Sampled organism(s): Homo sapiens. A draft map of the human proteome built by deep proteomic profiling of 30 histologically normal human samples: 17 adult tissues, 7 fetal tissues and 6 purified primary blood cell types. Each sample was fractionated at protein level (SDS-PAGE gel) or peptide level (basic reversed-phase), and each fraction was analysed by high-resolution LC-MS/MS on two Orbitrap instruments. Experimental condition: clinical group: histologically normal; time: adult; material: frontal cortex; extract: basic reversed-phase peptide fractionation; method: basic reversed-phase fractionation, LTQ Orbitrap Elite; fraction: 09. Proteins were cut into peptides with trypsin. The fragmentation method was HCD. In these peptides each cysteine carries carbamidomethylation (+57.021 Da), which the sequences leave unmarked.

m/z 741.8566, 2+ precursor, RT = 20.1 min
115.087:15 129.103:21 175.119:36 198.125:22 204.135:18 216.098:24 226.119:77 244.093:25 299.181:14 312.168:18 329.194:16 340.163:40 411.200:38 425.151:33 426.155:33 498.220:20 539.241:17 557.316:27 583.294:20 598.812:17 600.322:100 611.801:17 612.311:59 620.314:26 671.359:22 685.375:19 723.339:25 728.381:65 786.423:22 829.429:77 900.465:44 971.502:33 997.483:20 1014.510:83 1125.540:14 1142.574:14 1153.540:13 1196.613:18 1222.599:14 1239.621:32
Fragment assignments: {"175.119": "y1", "198.125": "internal-PQ-CO", "216.098": "a2", "226.119": "internal-PQ", "244.093": "b2", "340.163": "internal-PQN", "411.200": "internal-PQNA", "583.294": "y5-NH3", "600.322": "y5", "611.801": "y12-NH3++", "620.314": "y12++", "671.359": "y6", "728.381": "y7", "829.429": "y8", "900.465": "y9", "997.483": "y10-NH3", "1014.510": "y10", "1125.540": "y11-NH3", "1142.574": "y11", "1222.599": "y12-NH3", "1239.621": "y12"}
Proposed peptides:
1) NEPQNATGAPGRN[+0.9840]R (85%)
2) NEPQNATGAPGR[+0.9840]NR (15%)
The fragments leave the site open.
Modifications: deamidation on N13
Formula: C58H95N23O23
Error: +1.0 ppm
Explained intensity: 65%
Protein: Ras-related protein Rab-5C (RAB5C, P51148)
Protein positions: 185-198
Measured neutral mass: 1481.699 Da
Order taken from the database: N1-E2, P10-N13